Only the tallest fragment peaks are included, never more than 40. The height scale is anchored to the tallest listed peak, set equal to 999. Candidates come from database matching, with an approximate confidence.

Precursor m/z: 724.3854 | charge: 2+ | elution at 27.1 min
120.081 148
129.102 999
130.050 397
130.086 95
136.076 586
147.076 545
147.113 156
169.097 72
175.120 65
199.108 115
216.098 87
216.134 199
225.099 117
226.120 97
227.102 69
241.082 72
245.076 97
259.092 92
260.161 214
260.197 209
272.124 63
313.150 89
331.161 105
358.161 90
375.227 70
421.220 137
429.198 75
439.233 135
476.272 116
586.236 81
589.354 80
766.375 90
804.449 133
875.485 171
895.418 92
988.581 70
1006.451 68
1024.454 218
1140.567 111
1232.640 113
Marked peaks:
129.102	y1-H2O
130.086	y1-NH3
147.113	y1
199.108	b2-NH3
216.134	b2
260.197	y2
313.150	b3-H2O
331.161	b3
358.161	int. DEL
375.227	y3
429.198	int. DELA
476.272	y4
589.354	y5
804.449	y7
875.485	y8
988.581	y9
1232.640	y11
Match: SKDELASQLTDLK
Reliability: firm
Mods: none | Molecular formula: C61H106N16O24 | Precursor error: -0.2 ppm | Intensity explained: 44% | Cleavages seen: 10 of 12 | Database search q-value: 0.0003 | Order taken from the database: S1-K2, S7-Q8

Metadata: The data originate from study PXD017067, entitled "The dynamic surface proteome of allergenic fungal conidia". The study profiles surface-exposed and secreted proteins of allergenic fungal conidia by trypsin shaving, comparing the Aspergillus fumigatus surface proteome across growth temperatures and germination stages, and extends the comparison to Alternaria alternata, Penicillium rubens and Cladosporium herbarum. Experimental condition: organism: Alternaria alternata; material: resting conidia. Peptides were generated by digestion with trypsin. MS/MS acquired on Q Exactive.